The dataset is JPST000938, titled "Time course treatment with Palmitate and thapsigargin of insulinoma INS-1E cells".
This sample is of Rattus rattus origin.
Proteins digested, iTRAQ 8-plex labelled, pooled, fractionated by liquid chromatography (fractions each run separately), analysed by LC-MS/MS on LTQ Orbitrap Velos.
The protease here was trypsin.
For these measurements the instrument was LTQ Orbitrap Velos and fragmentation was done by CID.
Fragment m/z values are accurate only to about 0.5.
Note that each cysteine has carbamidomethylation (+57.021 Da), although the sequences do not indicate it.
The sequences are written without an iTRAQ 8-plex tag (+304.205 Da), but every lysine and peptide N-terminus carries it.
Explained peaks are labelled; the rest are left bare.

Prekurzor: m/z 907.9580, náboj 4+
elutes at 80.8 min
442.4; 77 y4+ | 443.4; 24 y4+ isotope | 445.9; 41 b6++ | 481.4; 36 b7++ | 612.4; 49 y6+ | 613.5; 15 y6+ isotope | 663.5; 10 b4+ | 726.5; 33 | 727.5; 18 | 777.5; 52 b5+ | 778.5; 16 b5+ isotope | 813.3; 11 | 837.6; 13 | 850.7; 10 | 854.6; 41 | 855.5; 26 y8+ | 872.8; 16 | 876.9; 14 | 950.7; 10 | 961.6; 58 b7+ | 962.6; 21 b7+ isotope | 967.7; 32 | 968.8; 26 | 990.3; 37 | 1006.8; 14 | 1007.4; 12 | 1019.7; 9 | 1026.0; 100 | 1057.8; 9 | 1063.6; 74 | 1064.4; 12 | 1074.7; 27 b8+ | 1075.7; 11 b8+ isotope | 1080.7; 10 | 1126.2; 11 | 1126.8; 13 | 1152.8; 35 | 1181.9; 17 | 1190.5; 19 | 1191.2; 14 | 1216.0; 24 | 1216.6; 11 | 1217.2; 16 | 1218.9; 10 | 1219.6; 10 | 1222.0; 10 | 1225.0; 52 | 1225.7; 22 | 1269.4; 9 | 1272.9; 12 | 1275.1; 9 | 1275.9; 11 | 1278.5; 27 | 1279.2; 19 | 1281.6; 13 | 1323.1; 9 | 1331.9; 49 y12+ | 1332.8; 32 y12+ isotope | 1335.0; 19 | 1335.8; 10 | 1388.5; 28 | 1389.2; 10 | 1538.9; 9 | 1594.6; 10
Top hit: ETGANLAICQWGFDDEANHLLLQN(deam)GLPAVR at M+1
Estimated probability: 0.50
Competing matches: ETGANLAICQWGFDDEAN(deam)HLLLQNGLPAVR at M+1 (0.30); ETGANLAICQWGFDDEANHLLLQNGLPAVR at M+2 (0.05)
Either deamidation, or the instrument picked a heavier isotope.